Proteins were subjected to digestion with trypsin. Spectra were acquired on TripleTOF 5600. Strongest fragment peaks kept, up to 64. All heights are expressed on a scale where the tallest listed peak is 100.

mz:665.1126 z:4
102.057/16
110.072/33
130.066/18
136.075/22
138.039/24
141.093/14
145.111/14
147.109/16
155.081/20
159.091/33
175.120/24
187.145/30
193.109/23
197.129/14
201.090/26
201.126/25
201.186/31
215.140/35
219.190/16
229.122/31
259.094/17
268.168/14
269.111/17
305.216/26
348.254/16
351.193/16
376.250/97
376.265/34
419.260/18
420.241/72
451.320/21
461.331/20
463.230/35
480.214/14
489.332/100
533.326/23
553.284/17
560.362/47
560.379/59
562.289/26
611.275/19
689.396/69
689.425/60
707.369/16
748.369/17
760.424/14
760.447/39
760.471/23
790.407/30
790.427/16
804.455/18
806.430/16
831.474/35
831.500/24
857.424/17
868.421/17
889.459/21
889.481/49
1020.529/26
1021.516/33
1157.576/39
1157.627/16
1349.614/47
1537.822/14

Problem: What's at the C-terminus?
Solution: R (arginine).

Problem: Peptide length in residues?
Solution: The peptide is 23 residues long.

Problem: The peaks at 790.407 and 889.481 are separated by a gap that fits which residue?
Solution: A residue mass of 99.068, that of valine (V), matches the observed gap of 99.074.

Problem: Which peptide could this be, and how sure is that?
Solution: [+304.2054]-ALAEAALTIENVHMVEVVGSGSR (prob. 0.99)

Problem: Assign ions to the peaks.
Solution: 102.06 [immonium E], 110.07 [immonium H], 175.12 [y1], 305.22 [whole tag], 348.25 [a1], 376.25 [b1], 461.33 [a2], 463.23 [y5], 489.33 [b2], 560.38 [b3], 562.29 [y6], 689.43 [b4], 760.45 [b5], 790.41 [y8], 831.50 [b6], 857.42 [y16^2], 889.48 [y9], 1020.53 [y10], 1157.58 [y11]

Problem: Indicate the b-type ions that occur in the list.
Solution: b1, b2, b3, b4, b5 and b6.

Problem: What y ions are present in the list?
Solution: y1, y5, y6, y8, y9, y10, y11 and y16.

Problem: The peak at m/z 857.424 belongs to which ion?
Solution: The m/z 857.424 peak is y16^2, meaning the last 16 residues (TIENVHMVEVVGSGSR), charge 2+.

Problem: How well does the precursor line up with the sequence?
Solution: Theory gives m/z 665.1113; the error is then +2.0 ppm.